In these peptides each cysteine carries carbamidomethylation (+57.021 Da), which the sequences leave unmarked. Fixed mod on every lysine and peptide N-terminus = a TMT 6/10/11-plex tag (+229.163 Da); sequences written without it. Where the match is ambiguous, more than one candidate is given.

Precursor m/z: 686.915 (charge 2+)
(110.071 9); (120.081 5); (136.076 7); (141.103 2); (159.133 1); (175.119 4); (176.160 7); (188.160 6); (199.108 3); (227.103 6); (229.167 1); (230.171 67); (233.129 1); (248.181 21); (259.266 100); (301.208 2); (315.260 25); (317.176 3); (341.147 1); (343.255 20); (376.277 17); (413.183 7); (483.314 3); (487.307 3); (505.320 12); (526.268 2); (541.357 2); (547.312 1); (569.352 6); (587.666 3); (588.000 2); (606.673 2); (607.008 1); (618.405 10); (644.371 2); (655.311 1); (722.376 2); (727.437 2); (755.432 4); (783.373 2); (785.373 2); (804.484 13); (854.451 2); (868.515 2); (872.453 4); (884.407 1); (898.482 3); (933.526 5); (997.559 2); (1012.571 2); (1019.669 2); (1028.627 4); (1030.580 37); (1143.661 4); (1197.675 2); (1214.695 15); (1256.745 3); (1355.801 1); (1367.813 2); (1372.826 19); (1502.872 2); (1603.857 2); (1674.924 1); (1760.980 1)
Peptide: LPEWLEK (near certain, 99%)
Matched intensity: 51% | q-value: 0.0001 | Protein's organism: Bacillus subtilis
What each peak is:
(110.071 9) none; (120.081 5) none; (136.076 7) none; (141.103 2) none; (159.133 1) none; (175.119 4) none; (176.160 7) none; (188.160 6) none; (199.108 3) none; (227.103 6) none; (229.167 1) none; (230.171 67) cleaved tag; (233.129 1) none; (248.181 21) none; (259.266 100) none; (301.208 2) none; (315.260 25) a1; (317.176 3) none; (341.147 1) none; (343.255 20) b1; (376.277 17) y1; (413.183 7) int. PEW; (483.314 3) none; (487.307 3) y2-H2O; (505.320 12) y2; (526.268 2) int. PEWL; (541.357 2) a3; (547.312 1) none; (569.352 6) b3; (587.666 3) none; (588.000 2) none; (606.673 2) none; (607.008 1) none; (618.405 10) y3; (644.371 2) none; (655.311 1) int. PEWLE; (722.376 2) none; (727.437 2) a4; (755.432 4) b4; (783.373 2) none; (785.373 2) none; (804.484 13) y4; (854.451 2) none; (868.515 2) b5; (872.453 4) none; (884.407 1) none; (898.482 3) none; (933.526 5) y5; (997.559 2) b6; (1012.571 2) y6-H2O; (1019.669 2) none; (1028.627 4) none; (1030.580 37) y6; (1143.661 4) none; (1197.675 2) none; (1214.695 15) none; (1256.745 3) none; (1355.801 1) none; (1367.813 2) none; (1372.826 19) p; (1502.872 2) none; (1603.857 2) none; (1674.924 1) none; (1760.980 1) none

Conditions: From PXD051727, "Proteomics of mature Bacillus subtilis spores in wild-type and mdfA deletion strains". The sample was sourced from Bacillus subtilis PY79. The sample: strain: PY79; material: mature spores; extract: high pH reversed-phase peptide fraction; fraction: 5. Cleaved with trypsin. Which instrument? Orbitrap Fusion.